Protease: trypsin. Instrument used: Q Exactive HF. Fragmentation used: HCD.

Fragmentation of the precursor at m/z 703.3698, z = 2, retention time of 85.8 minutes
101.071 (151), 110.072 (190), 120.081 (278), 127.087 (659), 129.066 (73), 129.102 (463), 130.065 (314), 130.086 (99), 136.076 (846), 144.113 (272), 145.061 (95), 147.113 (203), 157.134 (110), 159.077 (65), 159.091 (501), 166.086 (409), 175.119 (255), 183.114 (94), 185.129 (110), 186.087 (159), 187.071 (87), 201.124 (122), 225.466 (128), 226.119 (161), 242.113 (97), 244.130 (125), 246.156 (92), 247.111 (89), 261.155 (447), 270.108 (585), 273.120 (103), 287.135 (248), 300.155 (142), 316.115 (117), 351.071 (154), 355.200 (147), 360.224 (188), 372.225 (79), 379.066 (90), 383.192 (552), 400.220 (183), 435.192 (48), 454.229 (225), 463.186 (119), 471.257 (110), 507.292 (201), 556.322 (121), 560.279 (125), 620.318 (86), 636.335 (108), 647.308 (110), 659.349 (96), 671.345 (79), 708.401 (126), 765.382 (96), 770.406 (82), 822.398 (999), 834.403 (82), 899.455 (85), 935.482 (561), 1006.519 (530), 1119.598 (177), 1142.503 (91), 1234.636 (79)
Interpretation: K(carb)DIALGEEFVNK 80%; or (carb)-KDIALGEEFVNK 10%
The peaks do not settle the modification site.
Precursor neutral mass: 1404.725 Da
Matched peaks (best match):
120.081	immonium F
129.102	y1-H2O
130.086	y1-NH3
144.113	a1
147.113	y1
157.134	internal-IA-CO
159.077	internal-GE-CO
185.129	internal-IA
187.071	internal-GE
244.130	y2-NH3
261.155	y2
270.108	b2-NH3
287.135	b2
300.155	internal-DIA
316.115	internal-GEE
360.224	y3
372.225	a3
383.192	y6²⁺
400.220	b3
454.229	b4-NH3
463.186	internal-GEEF
471.257	b4
507.292	y4
636.335	y5
765.382	y6
770.406	b7
822.398	y7
899.455	b8
935.482	y8
1006.519	y9
1119.598	y10
1234.636	y11